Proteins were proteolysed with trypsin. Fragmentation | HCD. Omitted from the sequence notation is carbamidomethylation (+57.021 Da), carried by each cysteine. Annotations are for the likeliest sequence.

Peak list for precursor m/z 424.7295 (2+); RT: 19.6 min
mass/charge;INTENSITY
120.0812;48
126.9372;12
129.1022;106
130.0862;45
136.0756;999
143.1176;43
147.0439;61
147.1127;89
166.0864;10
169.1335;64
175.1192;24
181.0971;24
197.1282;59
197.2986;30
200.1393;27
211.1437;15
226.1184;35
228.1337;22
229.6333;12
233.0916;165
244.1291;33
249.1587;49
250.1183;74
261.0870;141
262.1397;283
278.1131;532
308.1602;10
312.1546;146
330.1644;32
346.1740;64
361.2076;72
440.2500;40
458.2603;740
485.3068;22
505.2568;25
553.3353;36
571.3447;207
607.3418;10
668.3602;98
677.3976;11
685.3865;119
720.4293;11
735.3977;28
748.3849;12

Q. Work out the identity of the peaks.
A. 129.1022 [y1-H2O] | 130.0862 [y1-NH3] | 136.0756 [imm Y] | 147.1127 [y1] | 169.1335 [internal PV-CO] | 197.1282 [internal PV] | 200.1393 [internal NI-CO] | 211.1437 [internal IP] | 228.1337 [internal NI] | 229.6333 [y4^2] | 244.1291 [y2-H2O] | 250.1183 [a2] | 261.0870 [b2-NH3] | 262.1397 [y2] | 278.1131 [b2] | 312.1546 [internal PVD] | 361.2076 [y3] | 440.2500 [y4-H2O] | 458.2603 [y4] | 553.3353 [y5-H2O] | 571.3447 [y5] | 668.3602 [y6-NH3] | 685.3865 [y6]

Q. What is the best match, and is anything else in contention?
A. YNIPVDK (99%)